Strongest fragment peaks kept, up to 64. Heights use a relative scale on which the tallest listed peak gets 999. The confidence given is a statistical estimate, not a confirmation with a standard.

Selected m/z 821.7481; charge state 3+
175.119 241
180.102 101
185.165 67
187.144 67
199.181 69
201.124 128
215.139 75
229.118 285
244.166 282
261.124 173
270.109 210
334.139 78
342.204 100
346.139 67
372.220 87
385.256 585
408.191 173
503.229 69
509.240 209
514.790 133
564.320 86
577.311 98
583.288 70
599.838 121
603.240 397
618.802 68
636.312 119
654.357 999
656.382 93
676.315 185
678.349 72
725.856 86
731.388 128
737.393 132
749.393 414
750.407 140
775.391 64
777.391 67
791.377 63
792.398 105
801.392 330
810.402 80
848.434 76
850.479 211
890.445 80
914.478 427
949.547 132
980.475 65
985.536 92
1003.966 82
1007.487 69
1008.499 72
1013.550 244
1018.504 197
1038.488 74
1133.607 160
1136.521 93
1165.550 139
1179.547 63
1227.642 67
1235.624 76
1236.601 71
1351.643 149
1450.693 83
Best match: ATPHISAAPGDFADVVLM[+15.9949]PGDPLR
Confidence in the match: 99%
PTMs: oxidation on M18 | Calculated mass: 2462.2264 Da | Error: -1.6 ppm | Explained intensity: 61% | Cleavages seen: 12 of 23 | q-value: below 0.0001 | Species: Myxococcus xanthus | Neutral mass: 2462.222 Da
Assigned peaks: y6 (654.357), y3 (385.256), y8 (914.478), b8 (749.393), internal-PGDFAD (603.240), y7 (801.392), y9 (1013.550), y1 (175.119), y8-CH4SO (850.479), internal-PGD (270.109), b11 (1018.504), b14(2+) (676.315), b14 (1351.643), b12 (1165.550), y7-CH4SO (737.393), y9-CH4SO (949.547), b8-H2O (731.388), internal-IS (201.124), internal-PHISAA (577.311), b15(2+) (725.856), b15 (1450.693), internal-DFA (334.139), b7 (678.349), b13 (1236.601), b12(2+) (583.288), b13(2+) (618.802), y11 (1227.642), b16(2+) (775.391)

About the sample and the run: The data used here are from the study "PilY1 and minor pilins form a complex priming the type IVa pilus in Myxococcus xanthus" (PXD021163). The sample was obtained from Myxococcus xanthus DK 1622. Experimental condition: strain: DK1622 derivative. The peptides come from proteins digested with trypsin. Measured on Q Exactive.